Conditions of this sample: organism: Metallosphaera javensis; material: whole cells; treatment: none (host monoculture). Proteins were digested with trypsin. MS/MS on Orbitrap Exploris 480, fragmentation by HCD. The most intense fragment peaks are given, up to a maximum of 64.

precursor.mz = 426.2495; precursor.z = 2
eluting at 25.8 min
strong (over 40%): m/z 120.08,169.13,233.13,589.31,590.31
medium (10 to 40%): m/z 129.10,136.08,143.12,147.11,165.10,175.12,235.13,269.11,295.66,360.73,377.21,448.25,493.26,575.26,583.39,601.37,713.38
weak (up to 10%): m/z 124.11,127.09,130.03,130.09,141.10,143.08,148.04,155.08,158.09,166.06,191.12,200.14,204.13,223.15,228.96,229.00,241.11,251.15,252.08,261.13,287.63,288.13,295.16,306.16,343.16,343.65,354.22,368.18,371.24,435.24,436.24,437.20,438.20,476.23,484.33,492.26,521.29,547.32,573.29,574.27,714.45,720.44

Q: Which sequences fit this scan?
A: MHVIPVR
Estimated confidence: 0.99
Alternative assignments: none

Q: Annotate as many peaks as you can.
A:
- 158.09: y1-NH3
- 175.12: y1
- 241.11: a2
- 269.11: b2
- 354.22: y3-NH3
- 360.73: y6^2
- 368.18: b3
- 371.24: y3
- 484.33: y4
- 583.39: y5

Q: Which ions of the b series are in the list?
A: b2 and b3.

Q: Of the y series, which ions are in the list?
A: y1, y3, y4, y5 and y6.

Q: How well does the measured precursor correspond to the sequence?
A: The calculated value is m/z 426.2496, and the resulting error is -0.3 ppm.